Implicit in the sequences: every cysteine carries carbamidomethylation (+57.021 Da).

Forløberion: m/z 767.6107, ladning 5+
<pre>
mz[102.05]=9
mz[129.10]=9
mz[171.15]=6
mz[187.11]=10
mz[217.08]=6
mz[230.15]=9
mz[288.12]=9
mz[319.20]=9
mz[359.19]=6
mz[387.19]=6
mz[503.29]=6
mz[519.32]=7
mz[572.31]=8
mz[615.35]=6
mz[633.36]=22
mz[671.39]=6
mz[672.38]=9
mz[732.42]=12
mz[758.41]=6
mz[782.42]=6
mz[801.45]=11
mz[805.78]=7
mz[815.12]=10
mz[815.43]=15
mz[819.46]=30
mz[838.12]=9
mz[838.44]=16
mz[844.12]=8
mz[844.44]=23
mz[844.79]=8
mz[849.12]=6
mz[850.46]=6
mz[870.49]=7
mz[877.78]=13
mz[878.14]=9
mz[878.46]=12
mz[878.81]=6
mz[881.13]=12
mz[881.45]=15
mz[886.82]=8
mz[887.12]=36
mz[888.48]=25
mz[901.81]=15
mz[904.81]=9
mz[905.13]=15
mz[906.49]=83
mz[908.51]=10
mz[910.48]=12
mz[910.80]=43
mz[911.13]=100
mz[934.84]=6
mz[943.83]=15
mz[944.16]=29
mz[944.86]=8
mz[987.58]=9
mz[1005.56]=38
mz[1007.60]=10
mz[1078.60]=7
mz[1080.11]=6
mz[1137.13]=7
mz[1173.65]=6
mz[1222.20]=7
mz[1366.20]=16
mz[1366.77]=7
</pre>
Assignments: y9 = 906.49 | y10 = 1005.56 | y8 = 819.46 | y9-H2O = 888.48 | y6 = 633.36 | y17++ = 838.44 | y7 = 732.42 | b26+++ = 910.48 | y8-H2O = 801.45 | y3 = 319.20 | b2 = 230.15 | SEA internal = 288.12 | imm(E) = 102.05 | y1-H2O = 129.10 | b5 = 572.31 | y5 = 519.32 | y10++ = 503.29 | y6-H2O = 615.35 | b3 = 359.19 | SVAE internal = 387.19
Proposed sequence: TKENVVQSVTSVAEKTKEQANAVSEAVVSSVNTVATK picked at isotope +1 (prob. 85%)
Modified residues: none | Calculated mass: 3832.0066 Da | Intensity explained: 36% | Cleavages seen: 12 of 36 | From protein: Gamma-synuclein (SNCG, O76070) | Protein positions: 44-80 | Protein's organism: Homo sapiens

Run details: Organism: Homo sapiens. Peptides were generated by digestion with trypsin. Tandem mass spectra were obtained by HCD.